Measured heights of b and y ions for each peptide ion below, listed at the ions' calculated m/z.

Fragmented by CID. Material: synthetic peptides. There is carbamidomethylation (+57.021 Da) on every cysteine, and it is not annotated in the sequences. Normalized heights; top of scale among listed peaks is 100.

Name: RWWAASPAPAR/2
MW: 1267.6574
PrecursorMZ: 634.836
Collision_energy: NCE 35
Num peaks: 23
246.156 4 y2+
256.153 8 y5++
335.188 2 y7++
336.174 2 b5++
343.188 13 b2+
343.209 13 y3+
414.246 3 y4+
428.217 5 b7++
511.299 23 y5+
512.262 8 b9++
529.267 8 b3+
598.331 33 y6+
600.304 20 b4+
669.368 18 y7+
671.341 11 b5+
740.405 21 y8+
758.373 24 b6+
855.426 3 b7+
926.463 100 b8+
926.484 100 y9+
1023.516 3 b9+
1094.553 38 b10+
1112.564 54 y10+

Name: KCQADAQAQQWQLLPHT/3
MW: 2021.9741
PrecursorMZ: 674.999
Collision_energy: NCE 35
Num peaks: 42
209.099 1 b3++
234.134 1 y4++
257.124 7 y2+
289.133 1 b2+
290.676 1 y5++
302.131 1 b5++
354.177 32 y3+
401.679 1 b7++
417.191 1 b3+
437.198 2 b8++
447.745 2 y7++
467.261 34 y4+
488.229 1 b4+
501.227 4 b9++
511.775 1 y8++
565.256 5 b10++
575.804 1 y9++
580.345 10 y5+
603.255 3 b5+
611.322 4 y10++
658.296 9 b11++
674.293 1 b6+
708.404 6 y6+
710.870 1 y12++
722.325 13 b12++
768.384 1 y13++
778.867 76 b13++
802.351 5 b7+
835.409 100 b14++
867.932 1 y15++
873.388 4 b8+
894.483 8 y7+
947.947 2 y16++
952.465 2 b16++
1001.447 4 b9+
1022.542 3 y8+
1129.505 2 b10+
1150.600 1 y9+
1221.637 1 y10+
1315.585 1 b11+
1443.643 1 b12+
1535.760 1 y13+

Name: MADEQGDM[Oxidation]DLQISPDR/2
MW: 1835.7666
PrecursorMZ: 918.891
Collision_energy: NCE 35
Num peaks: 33
290.146 1 y2+
318.112 1 b3+
387.199 30 y3+
447.154 4 b4+
472.246 1 y8++
474.231 100 y4+
575.213 7 b5+
587.315 32 y5+
603.277 1 y10++
632.234 2 b6+
695.817 6 y12++
715.373 33 y6+
747.261 8 b7+
760.338 4 y13++
817.852 5 y14++
828.457 13 y7+
853.370 3 y15++
894.297 4 b8+
943.484 8 y8+
1009.324 8 b9+
1090.520 10 y9+
1122.408 16 b10+
1205.547 6 y10+
1250.466 20 b11+
1262.568 30 y11+
1363.550 70 b12+
1390.627 7 y12+
1450.583 25 b13+
1519.669 1 y13+
1547.635 1 b14+
1634.696 1 y14+
1662.662 3 b15+
1705.733 1 y15+

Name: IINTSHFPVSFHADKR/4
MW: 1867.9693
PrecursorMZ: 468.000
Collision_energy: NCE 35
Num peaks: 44
152.111 1 y2++
175.119 1 y1+
209.450 1 y5+++
227.175 5 b2+
245.143 1 y4++
258.473 1 y6+++
287.484 1 y7+++
303.214 4 y2+
313.672 1 y5++
333.682 1 b6++
341.218 1 b3+
352.858 1 y9+++
387.206 1 y6++
401.880 1 y10+++
407.216 1 b7++
418.241 1 y3+
442.266 1 b4+
447.567 1 y11+++
476.577 1 y12+++
480.257 1 y8++
489.278 1 y4+
505.277 1 b9++
510.260 4 y13+++
522.928 2 b14+++
528.783 7 y9++
529.298 7 b5+
548.274 100 y14+++
548.793 100 b10++
565.626 1 b15+++
585.969 21 y15+++
602.317 3 y10++
626.337 1 y5+
666.357 1 b6+
670.847 7 y11++
714.363 1 y12++
726.375 1 b13++
773.405 1 y6+
813.425 1 b7+
860.437 1 y7+
910.478 1 b8+
959.506 1 y8+
1056.558 1 y9+
1203.627 1 y10+
1243.647 1 b11+